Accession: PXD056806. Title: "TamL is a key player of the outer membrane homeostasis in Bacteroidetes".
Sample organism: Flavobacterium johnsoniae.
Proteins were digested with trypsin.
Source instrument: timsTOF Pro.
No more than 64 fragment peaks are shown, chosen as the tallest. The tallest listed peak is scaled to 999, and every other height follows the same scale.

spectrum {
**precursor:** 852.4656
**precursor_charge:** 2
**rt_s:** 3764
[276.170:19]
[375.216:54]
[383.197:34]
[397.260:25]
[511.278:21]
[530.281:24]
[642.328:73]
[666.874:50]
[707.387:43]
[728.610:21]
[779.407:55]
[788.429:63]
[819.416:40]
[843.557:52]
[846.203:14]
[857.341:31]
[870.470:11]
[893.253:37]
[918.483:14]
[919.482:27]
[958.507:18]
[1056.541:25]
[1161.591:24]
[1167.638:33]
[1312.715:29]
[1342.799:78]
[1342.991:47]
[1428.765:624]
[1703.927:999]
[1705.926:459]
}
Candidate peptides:
  FKPGIDKVEISDLDK - 0.80
Explained peaks: y(3) at 375.216, y(7) at 819.416, y(8) at 918.483, y(10) at 1161.591, y(13) at 1428.765, b(2) at 276.170, b(14)^2 at 779.407, precursor at 1703.927